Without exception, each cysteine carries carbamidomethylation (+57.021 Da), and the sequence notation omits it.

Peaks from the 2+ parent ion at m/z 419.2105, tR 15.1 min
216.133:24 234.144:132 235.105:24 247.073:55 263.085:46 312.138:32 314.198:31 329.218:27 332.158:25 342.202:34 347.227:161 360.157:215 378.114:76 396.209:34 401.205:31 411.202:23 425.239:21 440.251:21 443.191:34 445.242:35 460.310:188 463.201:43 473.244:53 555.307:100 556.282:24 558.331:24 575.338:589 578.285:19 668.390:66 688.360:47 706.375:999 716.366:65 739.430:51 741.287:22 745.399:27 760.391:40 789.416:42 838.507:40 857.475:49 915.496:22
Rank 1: MMDLISK, 99%
PTMs: none | Precursor mass error: -8.5 ppm | Share of listed intensity explained: 74% | Bond coverage: 5 of 6 | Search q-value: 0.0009 | Observed mass: 836.406 Da
Peak labels:
216.133 24 y2-H2O+
234.144 132 y2+
235.105 24 unassigned
247.073 55 int. MD
263.085 46 b2+
312.138 32 unassigned
314.198 31 unassigned
329.218 27 y3-H2O+
332.158 25 unassigned
342.202 34 int. DLI
347.227 161 y3+
360.157 215 int. MDL
378.114 76 b3+
396.209 34 unassigned
401.205 31 unassigned
411.202 23 unassigned
425.239 21 unassigned
440.251 21 unassigned
443.191 34 unassigned
445.242 35 unassigned
460.310 188 y4+
463.201 43 unassigned
473.244 53 int. MDLI
555.307 100 unassigned
556.282 24 unassigned
558.331 24 unassigned
575.338 589 y5+
578.285 19 unassigned
668.390 66 unassigned
688.360 47 y6-H2O+
706.375 999 y6+
716.366 65 unassigned
739.430 51 unassigned
741.287 22 unassigned
745.399 27 unassigned
760.391 40 unassigned
789.416 42 unassigned
838.507 40 unassigned
857.475 49 unassigned
915.496 22 unassigned

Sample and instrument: The digesting enzyme was trypsin. The spectra were recorded on timsTOF Pro.